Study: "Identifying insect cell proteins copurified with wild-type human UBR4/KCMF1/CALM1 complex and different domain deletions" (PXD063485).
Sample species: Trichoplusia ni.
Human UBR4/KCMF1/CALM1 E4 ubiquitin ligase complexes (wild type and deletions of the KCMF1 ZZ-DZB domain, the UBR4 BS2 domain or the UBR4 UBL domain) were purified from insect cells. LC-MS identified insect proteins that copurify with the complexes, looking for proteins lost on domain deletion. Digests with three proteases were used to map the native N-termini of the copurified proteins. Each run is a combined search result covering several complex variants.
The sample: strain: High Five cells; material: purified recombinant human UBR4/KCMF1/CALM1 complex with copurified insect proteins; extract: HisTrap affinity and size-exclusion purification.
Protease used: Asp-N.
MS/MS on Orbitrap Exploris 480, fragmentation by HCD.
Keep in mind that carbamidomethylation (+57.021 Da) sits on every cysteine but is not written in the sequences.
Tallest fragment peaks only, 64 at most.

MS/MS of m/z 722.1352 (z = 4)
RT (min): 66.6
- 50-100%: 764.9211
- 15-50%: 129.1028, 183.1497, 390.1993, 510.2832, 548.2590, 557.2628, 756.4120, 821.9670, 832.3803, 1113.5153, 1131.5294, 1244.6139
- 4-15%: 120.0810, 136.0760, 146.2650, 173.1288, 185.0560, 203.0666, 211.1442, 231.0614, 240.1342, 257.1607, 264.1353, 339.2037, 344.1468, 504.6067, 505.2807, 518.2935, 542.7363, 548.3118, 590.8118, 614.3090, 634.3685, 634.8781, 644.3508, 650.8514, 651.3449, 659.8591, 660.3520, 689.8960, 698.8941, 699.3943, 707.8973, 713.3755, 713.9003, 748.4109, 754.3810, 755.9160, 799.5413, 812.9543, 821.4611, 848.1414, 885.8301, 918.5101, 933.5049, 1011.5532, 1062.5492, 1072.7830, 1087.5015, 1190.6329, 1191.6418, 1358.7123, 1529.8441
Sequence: DDLSSRGTPTTLLPLQKESTNIKKEN
Estimated confidence: high, 99%
Modifications: none; Calculated monoisotopic mass: 2884.5142 Da; Bonds covered: 12 of 25; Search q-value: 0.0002; Species: Trichoplusia ni; Measured neutral mass: 2884.512 Da; Residues whose order the peaks leave open: S4-T8, P9-T11, P14-L15, S19-I22, K24-N26
Fragment matches:
m/z 183.15: int. LP-CO
m/z 203.07: a2
m/z 211.14: int. LP
m/z 231.06: b2
m/z 257.16: int. QK
m/z 339.20: int. PLQ
m/z 344.15: b3
m/z 390.20: y3
m/z 510.28: y13+++
m/z 518.29: y4
m/z 557.26: b11-H2O++
m/z 650.85: y11-H2O++
m/z 651.34: y11-NH3++
m/z 659.86: y11++
m/z 755.92: y13-H2O++
m/z 756.41: y13-NH3++
m/z 764.92: y13++
m/z 812.95: y14-NH3++
m/z 821.46: y14++
m/z 821.97: y14++ M+1
m/z 832.38: b8
m/z 848.14: y23+++
m/z 885.83: y24+++
m/z 933.50: y8
m/z 1062.55: y9
m/z 1113.52: b11-H2O
m/z 1131.53: b11
m/z 1190.63: y10
m/z 1191.64: y10 M+1
m/z 1244.61: b12